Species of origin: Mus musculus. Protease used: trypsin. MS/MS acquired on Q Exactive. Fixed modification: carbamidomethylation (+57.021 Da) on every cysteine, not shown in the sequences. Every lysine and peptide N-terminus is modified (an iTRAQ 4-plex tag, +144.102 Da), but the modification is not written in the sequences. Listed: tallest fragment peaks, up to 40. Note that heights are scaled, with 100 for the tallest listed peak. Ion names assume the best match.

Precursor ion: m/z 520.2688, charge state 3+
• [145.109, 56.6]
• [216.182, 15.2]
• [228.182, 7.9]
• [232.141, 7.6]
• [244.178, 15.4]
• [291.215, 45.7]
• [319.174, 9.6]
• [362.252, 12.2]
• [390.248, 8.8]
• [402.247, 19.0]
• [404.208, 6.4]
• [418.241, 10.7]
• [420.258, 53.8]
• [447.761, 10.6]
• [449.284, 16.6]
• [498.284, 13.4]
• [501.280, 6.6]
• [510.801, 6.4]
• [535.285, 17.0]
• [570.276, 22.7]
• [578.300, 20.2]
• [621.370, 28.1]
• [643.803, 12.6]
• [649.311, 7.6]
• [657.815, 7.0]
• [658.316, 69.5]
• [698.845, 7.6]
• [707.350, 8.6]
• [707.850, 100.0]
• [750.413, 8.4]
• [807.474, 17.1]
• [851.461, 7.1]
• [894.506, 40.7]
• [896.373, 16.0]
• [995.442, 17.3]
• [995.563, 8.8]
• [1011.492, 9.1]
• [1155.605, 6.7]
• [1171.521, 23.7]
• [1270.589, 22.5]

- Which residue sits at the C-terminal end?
  Residue: lysine (K).

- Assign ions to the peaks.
  291.215: y_1, 420.258: y_2, 535.285: y_3, 894.506: y_5, 447.761: y_5++, 995.563: y_6, 498.284: y_6++, 578.300: y_7++, 658.316: y_8++, 244.178: b_1, 404.208: b_2, 570.276: b_7++, 402.247: y_2-H2O, 649.311: y_8-H2O++, 216.182: a_1, 145.109: tag ion

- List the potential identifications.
  VCCTSKDEK
Match confidence: 99%
Other contenders: none

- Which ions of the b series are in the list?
  b1, b2 and b7.